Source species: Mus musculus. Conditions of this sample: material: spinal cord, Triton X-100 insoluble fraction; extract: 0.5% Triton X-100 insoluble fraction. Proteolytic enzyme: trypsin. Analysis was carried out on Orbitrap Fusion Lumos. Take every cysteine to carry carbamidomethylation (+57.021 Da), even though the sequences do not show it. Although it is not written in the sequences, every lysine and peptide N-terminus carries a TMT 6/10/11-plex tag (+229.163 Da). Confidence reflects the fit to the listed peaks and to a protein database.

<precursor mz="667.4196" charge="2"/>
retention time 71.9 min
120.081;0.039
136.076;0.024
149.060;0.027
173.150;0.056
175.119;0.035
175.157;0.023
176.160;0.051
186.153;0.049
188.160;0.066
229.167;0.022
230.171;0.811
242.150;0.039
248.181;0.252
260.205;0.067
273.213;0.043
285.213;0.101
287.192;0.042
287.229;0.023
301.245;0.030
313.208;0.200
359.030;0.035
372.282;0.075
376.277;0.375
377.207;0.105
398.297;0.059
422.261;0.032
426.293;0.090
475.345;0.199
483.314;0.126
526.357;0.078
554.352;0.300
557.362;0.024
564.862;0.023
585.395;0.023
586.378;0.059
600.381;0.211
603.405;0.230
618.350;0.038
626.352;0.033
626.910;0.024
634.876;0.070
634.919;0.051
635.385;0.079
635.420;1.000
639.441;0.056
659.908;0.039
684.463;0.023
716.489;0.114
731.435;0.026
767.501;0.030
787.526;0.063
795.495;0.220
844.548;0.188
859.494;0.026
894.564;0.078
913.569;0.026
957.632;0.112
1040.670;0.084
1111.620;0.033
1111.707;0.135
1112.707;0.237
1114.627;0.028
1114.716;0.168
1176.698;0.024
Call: M[+15.9949]LGAIQVK
How sure: 99%
Share of listed intensity explained: 60%; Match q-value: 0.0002; Species: Mus musculus; Residues the ladder does not order: none
Assignments:
376.277,y1 +K
475.345,y2 +V
603.405,y3 +Q
716.489,y4 +I
787.526,y5 +A
844.548,y6 +G
957.632,y7 +L
377.207,b1 +M[+15.9949]
618.350,b4 +LGA
731.435,b5 +I
859.494,b6 +Q
585.395,y3-H2O
586.378,y3-NH3
426.293,b2-CH4SO
483.314,b3-CH4SO
554.352,b4-CH4SO
795.495,b6-CH4SO
894.564,b7-CH4SO
635.420,prec-CH4SO(2+)
242.150,internal LGA
230.171,intact tag